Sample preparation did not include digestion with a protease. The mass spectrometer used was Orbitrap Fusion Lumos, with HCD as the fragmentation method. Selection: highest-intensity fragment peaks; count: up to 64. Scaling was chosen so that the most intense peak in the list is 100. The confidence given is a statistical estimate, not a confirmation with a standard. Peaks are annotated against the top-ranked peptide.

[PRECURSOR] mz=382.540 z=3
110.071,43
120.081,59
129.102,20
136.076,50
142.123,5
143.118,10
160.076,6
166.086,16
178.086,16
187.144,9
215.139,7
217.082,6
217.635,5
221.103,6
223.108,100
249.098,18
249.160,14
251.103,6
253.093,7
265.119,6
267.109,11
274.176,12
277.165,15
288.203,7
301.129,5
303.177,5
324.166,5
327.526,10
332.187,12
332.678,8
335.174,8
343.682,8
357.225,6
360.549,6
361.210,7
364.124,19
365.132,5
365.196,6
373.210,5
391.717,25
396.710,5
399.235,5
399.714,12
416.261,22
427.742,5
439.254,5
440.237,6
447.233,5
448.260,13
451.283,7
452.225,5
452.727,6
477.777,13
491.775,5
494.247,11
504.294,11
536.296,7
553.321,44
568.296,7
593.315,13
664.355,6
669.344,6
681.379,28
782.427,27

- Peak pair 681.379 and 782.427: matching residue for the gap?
  The gap comes to 101.048. The residue that fits is threonine (T), residue mass 101.048.

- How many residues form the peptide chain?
  Peptide length = 9 residues.

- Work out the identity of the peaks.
  288.203 (y2), 416.261 (y3), 553.321 (y4), 277.165 (y4 2+), 681.379 (y5), 782.427 (y6), 391.717 (y6 2+), 448.260 (y7 2+), 251.103 (b2), 399.235 (y3-NH3), 536.296 (y4-NH3), 664.355 (y5-NH3), 332.678 (y5-NH3 2+), 439.254 (y7-H2O 2+), 223.108 (a2), 187.144 (int LT-CO), 215.139 (int LT), 110.071 (imm. H), 136.076 (imm. Y)

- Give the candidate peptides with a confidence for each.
  SYLTQHQRI
How sure: near certain
Could also be: n/a